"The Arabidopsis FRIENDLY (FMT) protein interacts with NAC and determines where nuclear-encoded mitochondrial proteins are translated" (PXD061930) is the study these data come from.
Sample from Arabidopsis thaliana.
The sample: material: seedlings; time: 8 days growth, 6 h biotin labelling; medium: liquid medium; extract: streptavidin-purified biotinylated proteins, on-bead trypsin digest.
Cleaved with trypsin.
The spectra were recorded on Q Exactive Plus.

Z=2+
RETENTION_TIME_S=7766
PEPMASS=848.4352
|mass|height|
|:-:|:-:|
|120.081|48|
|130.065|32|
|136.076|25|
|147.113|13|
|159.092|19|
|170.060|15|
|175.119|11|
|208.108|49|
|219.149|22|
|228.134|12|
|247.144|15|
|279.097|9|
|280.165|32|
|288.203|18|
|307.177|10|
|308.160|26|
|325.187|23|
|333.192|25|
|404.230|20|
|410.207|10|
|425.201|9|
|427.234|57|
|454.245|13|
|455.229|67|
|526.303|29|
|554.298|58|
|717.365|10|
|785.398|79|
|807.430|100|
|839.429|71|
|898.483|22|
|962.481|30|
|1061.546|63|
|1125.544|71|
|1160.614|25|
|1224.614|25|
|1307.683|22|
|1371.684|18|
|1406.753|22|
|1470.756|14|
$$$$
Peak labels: 785.398 (y7-CH4SO+); 839.429 (precursor-H2O++); 1125.544 (y9+); 455.229 (b4-NH3+); 1061.546 (y9-CH4SO+); 554.298 (b5-NH3+); 208.108 (b2-H2O+); 120.081 (imm(F)); 962.481 (y8+); 308.160 (b3-NH3+); 136.076 (imm(Y)); 1224.614 (y10+); 1160.614 (y10-CH4SO+); 325.187 (b3+); 219.149 (internal-VF-CO); 898.483 (y8-CH4SO+); 1307.683 (y11-CH4SO+); 1406.753 (y12-CH4SO+); 1371.684 (y11+); 288.203 (y2+); 247.144 (internal-VF); 1470.756 (y12+); 454.245 (b4-H2O+); 175.119 (y1+); 717.365 (b6-NH3+); 410.207 (internal-FVY); 307.177 (b3-H2O+); 425.201 (y7++)
Matches:
  QPVFVYIPM(ox)MGELR [50%]
  QPVFVYIPMM(ox)GELR [45%]
Same sequence; the site is what is uncertain.